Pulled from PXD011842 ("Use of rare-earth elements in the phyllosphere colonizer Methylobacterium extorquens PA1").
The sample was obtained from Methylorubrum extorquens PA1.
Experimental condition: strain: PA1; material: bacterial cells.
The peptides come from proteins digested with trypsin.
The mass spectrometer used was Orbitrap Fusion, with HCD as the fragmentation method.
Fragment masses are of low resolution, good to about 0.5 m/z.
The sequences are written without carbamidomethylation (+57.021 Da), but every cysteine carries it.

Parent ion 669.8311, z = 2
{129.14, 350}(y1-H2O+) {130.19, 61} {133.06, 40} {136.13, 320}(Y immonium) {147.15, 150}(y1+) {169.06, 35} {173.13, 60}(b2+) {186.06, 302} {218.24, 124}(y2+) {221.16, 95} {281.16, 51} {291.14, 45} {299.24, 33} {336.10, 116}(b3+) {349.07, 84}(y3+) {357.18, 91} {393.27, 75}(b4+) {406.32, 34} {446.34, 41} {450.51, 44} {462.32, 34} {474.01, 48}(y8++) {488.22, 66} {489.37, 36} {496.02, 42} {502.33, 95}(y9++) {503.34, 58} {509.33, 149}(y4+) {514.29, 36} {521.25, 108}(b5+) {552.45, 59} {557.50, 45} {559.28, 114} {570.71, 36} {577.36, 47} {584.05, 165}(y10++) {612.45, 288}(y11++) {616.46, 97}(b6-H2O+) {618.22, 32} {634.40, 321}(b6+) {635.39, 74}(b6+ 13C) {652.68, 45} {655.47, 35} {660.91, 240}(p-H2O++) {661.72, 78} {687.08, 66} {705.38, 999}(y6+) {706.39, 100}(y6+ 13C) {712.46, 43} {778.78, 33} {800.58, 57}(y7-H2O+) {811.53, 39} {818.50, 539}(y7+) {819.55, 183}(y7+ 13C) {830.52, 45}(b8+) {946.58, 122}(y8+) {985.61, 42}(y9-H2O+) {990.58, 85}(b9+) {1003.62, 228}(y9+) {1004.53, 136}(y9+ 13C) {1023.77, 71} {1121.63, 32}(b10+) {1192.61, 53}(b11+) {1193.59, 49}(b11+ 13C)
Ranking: {"DGYGKLPVCMAK": "confident"}
Chemical formula: C58H95N15O17S2; Precursor error: +0.3 ppm; Backbone bonds with an ion: 10 of 11; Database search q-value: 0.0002; Protein match: Formate--tetrahydrofolate ligase (fhs, A9VZT0); Position in protein: 478-489